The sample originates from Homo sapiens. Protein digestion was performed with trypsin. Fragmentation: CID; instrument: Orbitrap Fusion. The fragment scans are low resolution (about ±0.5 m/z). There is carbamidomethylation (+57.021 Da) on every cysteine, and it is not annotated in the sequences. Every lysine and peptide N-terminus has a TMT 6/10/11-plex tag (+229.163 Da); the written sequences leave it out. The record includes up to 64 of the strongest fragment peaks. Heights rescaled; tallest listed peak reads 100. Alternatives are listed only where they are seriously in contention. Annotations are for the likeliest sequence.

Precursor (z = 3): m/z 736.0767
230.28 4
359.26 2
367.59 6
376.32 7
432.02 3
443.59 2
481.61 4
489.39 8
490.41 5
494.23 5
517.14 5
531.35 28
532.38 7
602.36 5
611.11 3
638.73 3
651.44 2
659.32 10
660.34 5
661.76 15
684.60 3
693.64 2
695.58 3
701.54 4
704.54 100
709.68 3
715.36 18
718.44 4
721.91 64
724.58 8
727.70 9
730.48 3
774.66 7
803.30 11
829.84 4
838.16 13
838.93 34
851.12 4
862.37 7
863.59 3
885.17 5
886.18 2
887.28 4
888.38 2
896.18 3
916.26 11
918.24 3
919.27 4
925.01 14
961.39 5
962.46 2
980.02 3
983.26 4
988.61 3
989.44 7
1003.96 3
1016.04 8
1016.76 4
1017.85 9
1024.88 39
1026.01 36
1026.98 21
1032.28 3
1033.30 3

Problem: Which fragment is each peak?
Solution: 376.32 [y1] | 531.35 [b3] | 532.38 [b3 isotope] | 602.36 [b4] | 659.32 [b5] | 660.34 [b5 isotope] | 661.76 [y8++] | 774.66 [y10++] | 803.30 [y11++] | 838.93 [y12++] | 896.18 [y13++]

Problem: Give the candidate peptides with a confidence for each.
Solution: {"EGDAGPETSTAVEKK": "99%"}